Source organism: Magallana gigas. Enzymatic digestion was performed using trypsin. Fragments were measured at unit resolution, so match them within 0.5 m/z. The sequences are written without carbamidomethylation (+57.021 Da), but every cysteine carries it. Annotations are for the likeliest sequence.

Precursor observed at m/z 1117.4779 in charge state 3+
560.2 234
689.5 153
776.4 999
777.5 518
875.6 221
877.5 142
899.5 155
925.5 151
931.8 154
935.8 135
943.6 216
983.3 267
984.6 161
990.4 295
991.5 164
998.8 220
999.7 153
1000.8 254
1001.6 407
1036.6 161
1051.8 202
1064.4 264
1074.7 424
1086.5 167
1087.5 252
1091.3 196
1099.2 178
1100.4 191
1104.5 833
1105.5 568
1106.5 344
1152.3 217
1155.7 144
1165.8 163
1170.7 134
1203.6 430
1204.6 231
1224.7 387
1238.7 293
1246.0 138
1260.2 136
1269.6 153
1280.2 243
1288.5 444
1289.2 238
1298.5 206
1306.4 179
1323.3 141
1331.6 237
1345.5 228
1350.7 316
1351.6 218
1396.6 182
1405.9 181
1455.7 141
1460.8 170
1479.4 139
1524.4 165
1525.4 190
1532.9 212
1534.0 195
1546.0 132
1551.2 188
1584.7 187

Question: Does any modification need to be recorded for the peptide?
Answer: No, nothing to report.

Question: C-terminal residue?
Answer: That is arginine (R).

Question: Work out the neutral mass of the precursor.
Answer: From (m/z − 1.00728) × 3 we get 3349.412 Da.

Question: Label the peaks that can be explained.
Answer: y4 560.2, y5 +E 689.5, y6 +S 776.4, y8 +DV 990.4, y9 +N 1104.5, y10 +V 1203.6, y11 +F 1350.7, y18 2+ 1099.2, y26 2+ 1532.9, b12 1269.6, b13 +W 1455.7, b14 +E 1584.7, b17 2+ +TEA 943.6, b19 2+ +DF 1074.7, b22 2+ +VND 1238.7, b23 2+ +V 1288.5, b24 2+ +S 1331.6, y9-H2O 1086.5, y9-NH3 1087.5, y7 or y15-NH3 2+ 875.6, y6 isotope 777.5, y8 isotope 991.5, y9 isotope 1105.5, y10 isotope 1204.6, y11 isotope 1351.6

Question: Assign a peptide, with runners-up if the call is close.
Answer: TGKPPVNDDDDDWETEADFVNDVSEQEQR (99%)

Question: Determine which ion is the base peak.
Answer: The ion observed at m/z 776.4 is y6. It represents the last 6 residues (SEQEQR), charge 1+.

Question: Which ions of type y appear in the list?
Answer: y4, y5, y6, y8, y9, y10, y11, y18 and y26.

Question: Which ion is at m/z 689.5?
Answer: m/z 689.5 represents y5, namely the last 5 residues (EQEQR), charge 1+.

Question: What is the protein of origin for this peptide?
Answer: Src substrate cortactin (CGI_10012019, K1Q3N8), residues 158 to 186; number of other genes with the same peptide: 2.